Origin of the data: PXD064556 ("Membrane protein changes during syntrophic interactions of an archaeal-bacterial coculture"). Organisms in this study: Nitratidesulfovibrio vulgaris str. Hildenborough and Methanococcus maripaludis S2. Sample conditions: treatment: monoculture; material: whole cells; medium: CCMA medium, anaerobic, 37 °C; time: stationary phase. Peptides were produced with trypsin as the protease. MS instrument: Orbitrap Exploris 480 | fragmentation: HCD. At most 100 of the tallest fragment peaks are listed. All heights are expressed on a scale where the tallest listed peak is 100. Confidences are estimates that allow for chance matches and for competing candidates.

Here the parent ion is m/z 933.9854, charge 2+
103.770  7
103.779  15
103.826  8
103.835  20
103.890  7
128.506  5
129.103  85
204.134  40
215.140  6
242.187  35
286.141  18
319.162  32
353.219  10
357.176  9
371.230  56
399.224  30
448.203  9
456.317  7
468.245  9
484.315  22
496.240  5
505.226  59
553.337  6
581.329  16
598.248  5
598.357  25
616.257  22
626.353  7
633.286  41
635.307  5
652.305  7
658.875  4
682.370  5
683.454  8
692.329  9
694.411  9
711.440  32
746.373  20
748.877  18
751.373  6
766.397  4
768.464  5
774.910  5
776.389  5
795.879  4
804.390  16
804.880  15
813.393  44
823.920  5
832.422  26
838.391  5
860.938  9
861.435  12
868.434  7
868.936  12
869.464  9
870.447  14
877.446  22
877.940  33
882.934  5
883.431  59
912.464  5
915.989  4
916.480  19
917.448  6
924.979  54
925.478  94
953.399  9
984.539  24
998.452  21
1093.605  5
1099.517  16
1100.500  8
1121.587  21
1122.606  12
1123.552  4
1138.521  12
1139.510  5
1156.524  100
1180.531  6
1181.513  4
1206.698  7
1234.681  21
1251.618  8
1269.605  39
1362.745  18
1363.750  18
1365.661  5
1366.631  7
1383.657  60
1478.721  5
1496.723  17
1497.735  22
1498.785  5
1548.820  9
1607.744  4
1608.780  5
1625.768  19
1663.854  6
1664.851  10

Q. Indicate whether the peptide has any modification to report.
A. No, none to report.

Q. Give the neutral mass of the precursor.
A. (m/z − 1.00728) × 2 = 1865.956 Da.

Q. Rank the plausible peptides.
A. IKEINLGTDHIQGEDGK
Confidence in the match: almost certain

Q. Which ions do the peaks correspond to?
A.
- 129.103: y1-H2O
- 204.134: y2
- 242.187: b2
- 319.162: y3
- 353.219: b3-H2O
- 357.176: internal-EIN
- 371.230: b3
- 448.203: y4
- 456.317: a4
- 484.315: b4
- 505.226: y5
- 581.329: b5-NH3
- 598.357: b5
- 616.257: y6-NH3
- 633.286: y6
- 635.307: y12^2
- 692.329: y13^2
- 694.411: b6-NH3
- 711.440: b6
- 746.373: y7
- 748.877: y14^2
- 766.397: b14-NH3^2
- 768.464: b7
- 774.910: b14^2
- 804.390: y15-H2O^2
- 804.880: y15-NH3^2
- 813.393: y15^2
- 823.920: b15-NH3^2
- 832.422: b15^2
- 860.938: b16^2
- 861.435: b16^2+i
- 868.434: y16-H2O^2
- 868.936: y16-NH3^2
- 877.446: y16^2
- 877.940: y16^2+i
- 883.431: y8
- 924.979: parent-H2O^2
- 925.478: parent-NH3^2
- 984.539: b9
- 998.452: y9
- 1093.605: a10
- 1099.517: y10
- 1121.587: b10
- 1138.521: y11-H2O
- 1139.510: y11-NH3
- 1156.524: y11
- 1234.681: b11
- 1251.618: y12-H2O
- 1269.605: y12
- 1362.745: b12
- 1363.750: b12+i
- 1365.661: y13-H2O
- 1366.631: y13-NH3
- 1383.657: y13
- 1478.721: y14-H2O
- 1496.723: y14
- 1497.735: y14+i
- 1548.820: b14
- 1607.744: y15-H2O
- 1608.780: y15-NH3
- 1625.768: y15
- 1663.854: b15
- 1664.851: b15+i

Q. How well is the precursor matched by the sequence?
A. The mass error is +4.3 ppm, as the calculated m/z is 933.9814.

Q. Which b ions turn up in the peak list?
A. b2, b3, b4, b5, b6, b7, b9, b10, b11, b12, b14, b15 and b16.

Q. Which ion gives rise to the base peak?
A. Ion y11 is the peak at m/z 1156.524: the last 11 residues (GTDHIQGEDGK), charge 1+.

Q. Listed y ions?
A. y2, y3, y4, y5, y6, y7, y8, y9, y10, y11, y12, y13, y14, y15 and y16.